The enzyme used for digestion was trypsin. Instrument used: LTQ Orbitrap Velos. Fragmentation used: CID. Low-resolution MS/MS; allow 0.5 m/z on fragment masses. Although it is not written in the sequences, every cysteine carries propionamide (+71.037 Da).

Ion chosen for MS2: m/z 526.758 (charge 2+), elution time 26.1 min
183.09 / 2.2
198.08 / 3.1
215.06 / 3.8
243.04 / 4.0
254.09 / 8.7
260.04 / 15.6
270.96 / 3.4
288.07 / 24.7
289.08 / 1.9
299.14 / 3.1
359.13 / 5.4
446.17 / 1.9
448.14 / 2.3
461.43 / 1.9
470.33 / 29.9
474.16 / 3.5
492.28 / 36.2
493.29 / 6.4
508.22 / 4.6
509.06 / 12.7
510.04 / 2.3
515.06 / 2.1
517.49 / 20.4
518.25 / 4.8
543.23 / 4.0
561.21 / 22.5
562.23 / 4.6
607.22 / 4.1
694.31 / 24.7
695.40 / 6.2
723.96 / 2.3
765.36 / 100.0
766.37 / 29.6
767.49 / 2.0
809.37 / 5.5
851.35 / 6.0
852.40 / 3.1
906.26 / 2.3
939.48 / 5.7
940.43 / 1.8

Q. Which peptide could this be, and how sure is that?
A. LCASDPTFK
Match confidence: confident

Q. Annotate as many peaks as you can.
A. 260.04: a2 | 288.07: b2 | 359.13: b3 | 446.17: b4 | 470.33: y8^2 | 474.16: y4-H2O | 492.28: y4 | 493.29: y4 13C | 517.49: prec-H2O^2 | 543.23: b5-H2O | 561.21: b5 | 562.23: b5 13C | 607.22: y5 | 694.31: y6 | 695.40: y6 13C | 765.36: y7 | 766.37: y7 13C | 906.26: b8 | 939.48: y8 | 940.43: y8 13C

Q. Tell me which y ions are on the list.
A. y4, y5, y6, y7 and y8.

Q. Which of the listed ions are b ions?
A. b2, b3, b4, b5 and b8.

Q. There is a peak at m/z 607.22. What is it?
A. m/z 607.22 is assigned as y5, that is, the last 5 residues (DPTFK), charge 1+.

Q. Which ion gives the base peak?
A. m/z: 765.36 | Ion: y7 | Description: the last 7 residues (ASDPTFK), charge 1+